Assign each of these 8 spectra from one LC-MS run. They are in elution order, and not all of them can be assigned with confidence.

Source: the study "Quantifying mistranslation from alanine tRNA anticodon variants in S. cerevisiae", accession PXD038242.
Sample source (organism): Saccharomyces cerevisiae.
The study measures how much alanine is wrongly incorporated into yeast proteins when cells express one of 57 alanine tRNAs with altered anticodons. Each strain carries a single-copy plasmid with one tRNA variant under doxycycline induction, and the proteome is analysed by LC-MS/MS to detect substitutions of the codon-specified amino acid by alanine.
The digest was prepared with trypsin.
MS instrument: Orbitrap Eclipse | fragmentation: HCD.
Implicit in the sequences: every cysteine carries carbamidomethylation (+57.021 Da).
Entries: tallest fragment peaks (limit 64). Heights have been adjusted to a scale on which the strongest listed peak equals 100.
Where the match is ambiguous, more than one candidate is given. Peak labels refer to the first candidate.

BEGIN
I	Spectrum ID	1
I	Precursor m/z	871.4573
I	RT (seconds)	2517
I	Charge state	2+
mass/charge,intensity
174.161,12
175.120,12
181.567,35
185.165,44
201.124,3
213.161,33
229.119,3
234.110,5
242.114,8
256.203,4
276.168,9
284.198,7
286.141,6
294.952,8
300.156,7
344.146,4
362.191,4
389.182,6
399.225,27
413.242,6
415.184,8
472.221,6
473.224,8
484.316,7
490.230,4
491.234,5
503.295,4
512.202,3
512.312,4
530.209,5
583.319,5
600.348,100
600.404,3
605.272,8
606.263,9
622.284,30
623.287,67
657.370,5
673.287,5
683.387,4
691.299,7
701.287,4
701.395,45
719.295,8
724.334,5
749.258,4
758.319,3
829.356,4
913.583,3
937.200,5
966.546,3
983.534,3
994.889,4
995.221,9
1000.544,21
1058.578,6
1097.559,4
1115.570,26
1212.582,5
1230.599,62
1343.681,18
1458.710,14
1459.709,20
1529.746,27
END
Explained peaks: 175.120 (y1); 276.168 (y2); 503.295 (y4); 600.348 (y5); 701.395 (y6); 1000.544 (y8); 1115.570 (y9); 1230.599 (y10); 1343.681 (y11); 1458.710 (y12); 1529.746 (y13); 213.161 (b2); 284.198 (b3); 399.225 (b4); 512.312 (b5); 583.319 (y5-17); 683.387 (y6-18); 1097.559 (y9-18); 1212.582 (y10-18); 185.165 (a2); 256.203 (a3); 484.316 (a5); 201.124 (internal DI-28); 229.119 (internal DI); 286.141 (internal VAD); 300.156 (internal EK(+42.01)); 344.146 (internal DID); 415.184 (internal DEK(+42.01)); 530.209 (internal DDEK(+42.01)); 1459.709 (y12 iso1)
Ranking:
  LVADIDDEK(+42.01)TPGK(+42.01)TR, high
Formula: C74H124N20O28; Intensity explained: 64%; Stretches of unproven order: L1-V2, E8-K9, G12-K13

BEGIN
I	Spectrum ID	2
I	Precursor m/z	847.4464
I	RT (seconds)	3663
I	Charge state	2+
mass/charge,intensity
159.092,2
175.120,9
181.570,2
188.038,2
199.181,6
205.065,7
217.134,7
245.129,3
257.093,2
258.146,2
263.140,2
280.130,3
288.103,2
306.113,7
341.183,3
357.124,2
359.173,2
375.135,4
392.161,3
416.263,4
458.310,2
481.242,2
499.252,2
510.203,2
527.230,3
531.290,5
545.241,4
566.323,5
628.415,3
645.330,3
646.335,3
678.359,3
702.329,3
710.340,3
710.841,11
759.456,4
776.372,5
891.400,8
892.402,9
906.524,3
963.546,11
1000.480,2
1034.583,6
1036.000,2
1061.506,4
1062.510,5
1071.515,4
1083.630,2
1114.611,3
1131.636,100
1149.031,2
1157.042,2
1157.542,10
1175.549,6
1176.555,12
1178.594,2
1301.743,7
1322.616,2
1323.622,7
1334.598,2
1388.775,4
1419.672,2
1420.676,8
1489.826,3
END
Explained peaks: 175.120 (y1); 458.310 (y3); 628.415 (y4); 759.456 (y5); 906.524 (y6); 963.546 (y7); 1034.583 (y8); 1131.636 (y9); 566.323 (y9(2+)); 1301.743 (y10); 1388.775 (y11); 1489.826 (y12); 205.065 (b2); 306.113 (b3); 1114.611 (y9-17); 288.103 (b3-18); 375.135 (b4-18); 499.252 (b5-64); 545.241 (b5-18); 258.146 (internal SK(+42.01))
Ranking:
  GM(+15.99)TSK(+42.01)PAGFMK(+42.01)K(+42.01)LR, high
Formula: C74H124N20O21S2; Intensity explained: 52%; Stretches of unproven order: G1-M2, K12-L13

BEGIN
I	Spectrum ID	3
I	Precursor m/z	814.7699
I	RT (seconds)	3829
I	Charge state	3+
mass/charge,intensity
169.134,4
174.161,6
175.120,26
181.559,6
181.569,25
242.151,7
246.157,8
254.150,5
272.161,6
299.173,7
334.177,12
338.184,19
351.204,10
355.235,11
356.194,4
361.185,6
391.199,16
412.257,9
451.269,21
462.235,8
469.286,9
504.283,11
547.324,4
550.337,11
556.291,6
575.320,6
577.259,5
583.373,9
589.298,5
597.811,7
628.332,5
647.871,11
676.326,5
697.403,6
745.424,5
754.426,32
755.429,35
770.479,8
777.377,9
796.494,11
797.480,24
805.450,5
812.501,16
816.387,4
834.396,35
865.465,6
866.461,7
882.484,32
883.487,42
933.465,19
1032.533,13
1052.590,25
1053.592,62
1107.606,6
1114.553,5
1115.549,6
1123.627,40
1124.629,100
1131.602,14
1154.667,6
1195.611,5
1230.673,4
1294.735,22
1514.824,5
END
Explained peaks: 175.120 (y1); 246.157 (y2); 361.185 (y3); 577.259 (y5); 676.326 (y6); 777.377 (y7); 834.396 (y8); 933.465 (y9); 1032.533 (y10); 1131.602 (y11); 1230.673 (y12); 556.291 (b10(2+)); 816.387 (y8-18); 597.811 (b11-18(2+)); 355.235 (internal VVVG)
Ranking:
  ALKQEGAANK(+100.02)TVVVVGTVTDDAR, moderate
  ALK(+100.02)QEGAANKTVVVVGTVTDDAR, very low

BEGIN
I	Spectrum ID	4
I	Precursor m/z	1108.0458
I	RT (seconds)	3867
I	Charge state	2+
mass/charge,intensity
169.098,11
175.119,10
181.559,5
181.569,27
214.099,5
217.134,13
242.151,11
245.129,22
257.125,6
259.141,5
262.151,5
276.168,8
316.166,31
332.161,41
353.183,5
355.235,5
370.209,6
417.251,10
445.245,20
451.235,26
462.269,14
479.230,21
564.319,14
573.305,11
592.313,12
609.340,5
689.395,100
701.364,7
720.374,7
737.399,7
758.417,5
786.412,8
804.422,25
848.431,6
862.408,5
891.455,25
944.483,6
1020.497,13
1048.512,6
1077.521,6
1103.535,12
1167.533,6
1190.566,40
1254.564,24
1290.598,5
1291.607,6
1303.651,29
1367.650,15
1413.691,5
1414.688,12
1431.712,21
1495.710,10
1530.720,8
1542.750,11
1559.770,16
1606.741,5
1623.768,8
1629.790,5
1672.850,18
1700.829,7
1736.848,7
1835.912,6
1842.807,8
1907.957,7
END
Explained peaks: 175.119 (y1); 276.168 (y2); 462.269 (y4); 804.422 (y7); 891.455 (y8); 1020.497 (y9); 1167.533 (y10); 1254.564 (y11); 1367.650 (y12); 1495.710 (y13); 1623.768 (y14); 1736.848 (y15); 245.129 (b2); 316.166 (b3); 479.230 (b4); 592.313 (b5); 720.374 (b6); 848.431 (b7); 259.141 (y2-17); 445.245 (y4-17); 786.412 (y7-18); 1103.535 (y10-64); 1190.566 (y11-64); 1303.651 (y12-64); 1431.712 (y13-64); 1559.770 (y14-64); 1606.741 (y14-17); 1672.850 (y15-64); 1835.912 (y16-64); 944.483 (b8-17); 217.134 (a2); 451.235 (a4); 564.319 (a5); 332.161 (internal PAY); 370.209 (internal LQQ); 573.305 (internal PAYLQ); 701.364 (internal PAYLQQ)
Ranking:
  FPAYLQQLSM(+15.99)ESNGK(+43.01)SVTR, high
Formula: C95H151N27O32S; Intensity explained: 66%; Stretches of unproven order: F1-P2, N13-K15, S16-V17

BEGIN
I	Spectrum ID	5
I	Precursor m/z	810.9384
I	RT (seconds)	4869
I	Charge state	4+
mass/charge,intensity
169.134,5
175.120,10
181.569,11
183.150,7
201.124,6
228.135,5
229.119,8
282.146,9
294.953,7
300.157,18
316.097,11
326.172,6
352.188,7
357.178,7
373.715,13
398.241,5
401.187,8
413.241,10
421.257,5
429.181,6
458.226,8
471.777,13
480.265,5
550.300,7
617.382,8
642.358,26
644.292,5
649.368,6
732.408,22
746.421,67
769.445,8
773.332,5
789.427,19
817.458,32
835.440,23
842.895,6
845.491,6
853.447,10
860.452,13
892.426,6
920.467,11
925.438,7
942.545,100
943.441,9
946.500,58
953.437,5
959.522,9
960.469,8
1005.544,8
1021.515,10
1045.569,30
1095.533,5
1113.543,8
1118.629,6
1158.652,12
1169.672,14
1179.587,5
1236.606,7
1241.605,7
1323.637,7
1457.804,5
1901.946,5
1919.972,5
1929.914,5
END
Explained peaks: 175.120 (y1); 617.382 (y5); 732.408 (y6); 845.491 (y7); 942.545 (y8); 471.777 (y8(2+)); 1169.672 (y10); 1901.946 (b17); 316.097 (b3-18); 429.181 (b4-18); 1113.543 (b10-18); 326.172 (internal PID); 357.178 (internal GEK(+42.01)); 398.241 (internal K(+42.01)GK(+42.01))
Ranking:
  EM(+15.99)GLFANVRPVK(+42.01)SVEGEK(+42.01)GK(+42.01)PIDMVIVR, very low

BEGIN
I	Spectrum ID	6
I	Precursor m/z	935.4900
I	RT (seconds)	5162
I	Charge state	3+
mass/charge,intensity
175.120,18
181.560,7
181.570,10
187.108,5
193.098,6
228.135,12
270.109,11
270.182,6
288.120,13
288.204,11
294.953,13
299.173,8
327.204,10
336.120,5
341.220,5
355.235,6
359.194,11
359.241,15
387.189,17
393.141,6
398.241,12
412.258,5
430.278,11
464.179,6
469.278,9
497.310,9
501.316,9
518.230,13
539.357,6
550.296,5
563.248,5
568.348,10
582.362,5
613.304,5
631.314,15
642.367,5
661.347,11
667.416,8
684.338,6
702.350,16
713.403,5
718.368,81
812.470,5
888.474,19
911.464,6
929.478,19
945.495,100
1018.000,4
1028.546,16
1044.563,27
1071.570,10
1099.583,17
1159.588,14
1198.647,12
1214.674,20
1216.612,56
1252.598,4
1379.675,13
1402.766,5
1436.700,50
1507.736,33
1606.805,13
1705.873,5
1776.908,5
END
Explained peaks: 175.120 (y1); 288.204 (y2); 359.241 (y3); 430.278 (y4); 501.316 (y5); 661.347 (y6); 718.368 (y7); 888.474 (y8); 945.495 (y9); 1044.563 (y10); 1159.588 (y11); 1216.612 (y12); 1379.675 (y13); 1436.700 (y14); 1507.736 (y15); 1606.805 (y16); 1705.873 (y17); 1776.908 (y18); 288.120 (b3); 387.189 (b4); 518.230 (b5); 631.314 (b6); 702.350 (b7); 929.478 (b9); 1028.546 (b10); 1099.583 (b11); 550.296 (b11(2+)); 1198.647 (b12); 270.109 (b3-18); 613.304 (b6-18); 684.338 (b7-18); 911.464 (b9-18); 359.194 (a4); 228.135 (internal GK(+42.01)); 270.182 (internal K(+42.01)V); 299.173 (internal AGK(+42.01)); 327.204 (internal GK(+42.01)V); 336.120 (internal YGD); 341.220 (internal K(+42.01)VA); 393.141 (internal GYGD); 398.241 (internal AGK(+42.01)V); 412.258 (internal LAGK(+42.01))
Ranking:
  ATDVMLAGK(+42.01)VAVVAGYGDVGK(+42.01)GCAAALR, high
Formula: C121H202N34O38S2; Intensity explained: 82%; Stretches of unproven order: A1-D3, G8-K9

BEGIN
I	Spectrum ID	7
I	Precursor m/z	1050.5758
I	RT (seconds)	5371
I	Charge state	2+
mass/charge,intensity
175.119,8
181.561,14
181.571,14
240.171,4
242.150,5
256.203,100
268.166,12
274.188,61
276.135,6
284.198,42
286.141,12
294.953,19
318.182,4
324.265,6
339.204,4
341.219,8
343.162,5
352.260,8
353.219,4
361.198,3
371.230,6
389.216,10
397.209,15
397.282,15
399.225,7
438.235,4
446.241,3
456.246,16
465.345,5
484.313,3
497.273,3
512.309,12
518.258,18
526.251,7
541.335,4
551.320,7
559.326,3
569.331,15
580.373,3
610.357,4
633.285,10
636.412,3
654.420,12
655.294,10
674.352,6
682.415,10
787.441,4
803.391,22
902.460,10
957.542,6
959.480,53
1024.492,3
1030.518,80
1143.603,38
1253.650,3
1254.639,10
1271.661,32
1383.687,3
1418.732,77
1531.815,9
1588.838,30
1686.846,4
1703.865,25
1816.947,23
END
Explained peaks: 175.119 (y1); 274.188 (y2); 389.216 (y3); 518.258 (y4); 633.285 (y5); 803.391 (y6); 902.460 (y7); 959.480 (y8); 1030.518 (y9); 1143.603 (y10); 1271.661 (y11); 1418.732 (y12); 1531.815 (y13); 1588.838 (y14); 1703.865 (y15); 1816.947 (y16); 284.198 (b2); 397.282 (b3); 512.309 (b4); 569.331 (b5); 682.415 (b6); 957.542 (b8); 1253.650 (y11-18); 1254.639 (y11-17); 1686.846 (y15-17); 551.320 (b5-18); 256.203 (a2); 484.313 (a4); 541.335 (a5); 654.420 (a6); 242.150 (internal QI); 276.135 (internal FQ); 286.141 (internal K(+42.01)D); 318.182 (internal GIF); 341.219 (internal IAGV); 399.225 (internal ILDG); 446.241 (internal GIFQ)
Ranking:
  K(+42.01)ILDGIFQIAGVK(+42.01)DEDVR, high
Formula: C94H154N24O30; Intensity explained: 81%; Stretches of unproven order: K1-I2

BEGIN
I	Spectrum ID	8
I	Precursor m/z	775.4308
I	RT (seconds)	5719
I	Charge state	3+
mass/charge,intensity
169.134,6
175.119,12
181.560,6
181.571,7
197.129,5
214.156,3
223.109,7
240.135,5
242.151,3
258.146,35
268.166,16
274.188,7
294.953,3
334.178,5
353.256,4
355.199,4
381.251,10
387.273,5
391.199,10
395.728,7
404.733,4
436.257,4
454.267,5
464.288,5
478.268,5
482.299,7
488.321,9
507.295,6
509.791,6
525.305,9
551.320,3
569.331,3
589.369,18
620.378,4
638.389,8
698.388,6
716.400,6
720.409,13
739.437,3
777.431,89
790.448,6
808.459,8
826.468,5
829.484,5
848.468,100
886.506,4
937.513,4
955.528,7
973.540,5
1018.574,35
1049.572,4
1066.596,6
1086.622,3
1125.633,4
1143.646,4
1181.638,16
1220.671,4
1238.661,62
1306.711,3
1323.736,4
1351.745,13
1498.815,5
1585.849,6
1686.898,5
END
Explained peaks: 175.119 (y1); 274.188 (y2); 387.273 (y3); 488.321 (y4); 589.369 (y5); 720.409 (y6); 777.431 (y7); 848.468 (y8); 1018.574 (y9); 509.791 (y9(2+)); 1181.638 (y10); 1238.661 (y11); 1351.745 (y12); 1498.815 (y13); 1585.849 (y14); 1686.898 (y15); 258.146 (b2); 355.199 (b3); 454.267 (b4); 525.305 (b5); 638.389 (b6); 739.437 (b7); 826.468 (b8); 973.540 (b9); 1086.622 (b10); 1143.646 (b11); 1306.711 (b12); 240.135 (b2-18); 436.257 (b4-18); 507.295 (b5-18); 620.378 (b6-18); 808.459 (b8-18); 404.733 (b8-18(2+)); 955.528 (b9-18); 478.268 (b9-18(2+)); 1125.633 (b11-18); 169.134 (internal PV-28); 197.129 (internal PV); 214.156 (internal K(+42.01)A-28); 242.151 (internal K(+42.01)A); 268.166 (internal K(+42.01)P); 334.178 (internal YK(+42.01)); 381.251 (internal PVAL); 391.199 (internal GYK(+42.01)); 482.299 (internal PVALT); 569.331 (internal PVALTS)
Ranking:
  SK(+42.01)PVALTSFLGYK(+42.01)AGMTTIVR, high
Formula: C106H174N26O30S; Intensity explained: 87%; Stretches of unproven order: S1-K2